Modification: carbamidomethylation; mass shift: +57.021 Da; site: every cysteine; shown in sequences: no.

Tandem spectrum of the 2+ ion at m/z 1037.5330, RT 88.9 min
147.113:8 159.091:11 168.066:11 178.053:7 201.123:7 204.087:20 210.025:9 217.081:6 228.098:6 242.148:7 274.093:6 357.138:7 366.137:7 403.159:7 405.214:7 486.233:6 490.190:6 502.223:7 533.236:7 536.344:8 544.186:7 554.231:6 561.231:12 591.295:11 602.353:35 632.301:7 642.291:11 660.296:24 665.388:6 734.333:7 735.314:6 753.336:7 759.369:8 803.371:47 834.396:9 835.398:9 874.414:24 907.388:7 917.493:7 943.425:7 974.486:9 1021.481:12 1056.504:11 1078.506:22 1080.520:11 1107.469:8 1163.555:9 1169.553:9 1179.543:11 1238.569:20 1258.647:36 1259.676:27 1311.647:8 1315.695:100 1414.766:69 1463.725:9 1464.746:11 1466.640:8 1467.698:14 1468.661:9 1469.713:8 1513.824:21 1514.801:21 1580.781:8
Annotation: 147.11 (y1), 536.34 (y4), 665.39 (y5), 1315.70 (y11), 1414.77 (y12), 1513.82 (y13), 561.23 (b5), 660.30 (b6), 759.37 (b7), 228.10 (b3-H2O), 357.14 (b4-H2O), 642.29 (b6-H2O), 533.24 (a5), 632.30 (a6), 403.16 (internal SQ[+0.9840]W), 490.19 (internal SSQ[+0.9840]W), 159.09 (immonium W)
Suggested sequence: ASSQ[+0.9840]WVVGPSYFVEYLIK (90%)
Modifications: deamidation on Q4 | Error: +2.7 ppm | Bonds covered: 6 of 17 | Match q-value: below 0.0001 | Taxon: Homo sapiens | Observed mass: 2073.051 Da | Residues whose order the peaks leave open: A1-W5, G8-V13, Y15-I17

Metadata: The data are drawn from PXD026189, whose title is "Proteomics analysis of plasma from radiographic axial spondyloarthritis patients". Sample species: Homo sapiens. Conditions of this sample: material: depleted plasma; treatment: adalimumab; clinical group: axial spondyloarthritis, responder. Proteins were proteolysed with trypsin. The instrument used was Q Exactive HF.